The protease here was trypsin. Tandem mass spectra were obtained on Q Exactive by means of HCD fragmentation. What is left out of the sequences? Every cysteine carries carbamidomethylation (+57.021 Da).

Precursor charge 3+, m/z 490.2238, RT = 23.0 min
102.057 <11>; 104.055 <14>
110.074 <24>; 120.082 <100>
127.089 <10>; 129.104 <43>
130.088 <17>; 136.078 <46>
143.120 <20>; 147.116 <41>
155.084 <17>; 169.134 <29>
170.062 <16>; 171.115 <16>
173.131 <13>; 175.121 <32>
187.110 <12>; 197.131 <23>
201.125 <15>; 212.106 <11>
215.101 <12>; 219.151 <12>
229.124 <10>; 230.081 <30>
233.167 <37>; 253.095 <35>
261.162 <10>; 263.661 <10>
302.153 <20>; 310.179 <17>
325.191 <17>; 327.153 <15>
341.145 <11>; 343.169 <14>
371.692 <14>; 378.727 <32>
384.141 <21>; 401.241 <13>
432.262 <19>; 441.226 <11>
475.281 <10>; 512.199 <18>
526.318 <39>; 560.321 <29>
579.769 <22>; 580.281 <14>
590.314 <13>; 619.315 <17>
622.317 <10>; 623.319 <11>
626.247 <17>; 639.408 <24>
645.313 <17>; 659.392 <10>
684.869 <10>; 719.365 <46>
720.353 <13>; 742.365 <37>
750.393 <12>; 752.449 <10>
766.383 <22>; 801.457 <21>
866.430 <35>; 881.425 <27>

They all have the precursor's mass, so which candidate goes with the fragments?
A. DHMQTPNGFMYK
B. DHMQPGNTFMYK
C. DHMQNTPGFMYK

The answer is C. The b and y ions that match come to 6 for A, 5 for B and 8 for C.

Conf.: 99%
Peak labels: 104.055 (imm. M) | 110.074 (imm. H) | 120.082 (imm. F) | 129.104 (y1-H2O) | 130.088 (y1-NH3) | 136.078 (imm. Y) | 147.116 (y1) | 253.095 (b2) | 302.153 (PGF internal) | 310.179 (y2) | 371.692 (y6²⁺) | 384.141 (b3) | 441.226 (y3) | 512.199 (b4) | 626.247 (b5) | 645.313 (y5) | 742.365 (y6)